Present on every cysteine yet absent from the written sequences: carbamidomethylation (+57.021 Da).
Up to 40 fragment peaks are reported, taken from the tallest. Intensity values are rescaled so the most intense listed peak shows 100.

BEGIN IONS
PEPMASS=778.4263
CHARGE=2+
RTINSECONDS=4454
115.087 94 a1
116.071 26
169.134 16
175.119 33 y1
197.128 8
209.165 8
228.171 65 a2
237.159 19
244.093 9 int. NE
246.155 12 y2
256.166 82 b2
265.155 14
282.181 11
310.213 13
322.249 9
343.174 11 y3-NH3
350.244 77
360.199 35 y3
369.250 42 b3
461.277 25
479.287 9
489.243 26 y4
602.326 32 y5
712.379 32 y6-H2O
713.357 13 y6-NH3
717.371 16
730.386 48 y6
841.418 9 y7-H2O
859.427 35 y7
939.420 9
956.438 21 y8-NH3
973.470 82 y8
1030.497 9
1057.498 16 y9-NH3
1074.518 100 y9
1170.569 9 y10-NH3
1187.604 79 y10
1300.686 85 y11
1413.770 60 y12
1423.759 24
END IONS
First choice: [Dimethyl]-NILLTNEQLENAR - 90%
PTMs: dimethylation on the N-terminus
Elemental formula: C66H114N20O23
Monoisotopic mass: 1554.8366 Da
Explained intensity: 78%
Bond coverage: 12 of 12
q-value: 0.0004
Measured neutral mass: 1554.838 Da
Order taken from the database: none

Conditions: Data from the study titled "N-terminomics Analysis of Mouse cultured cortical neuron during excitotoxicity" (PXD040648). The sample under study is from Mus musculus. Sample conditions: strain: C57BL/6; material: primary cortical neurons (embryonic, 7 days in vitro); medium: neurobasal medium with B27; extract: N-terminal peptide enrichment (TAILS); fraction: fraction 1. Proteolysis: trypsin. Instrument used: LTQ Orbitrap. Fragmentation used: HCD.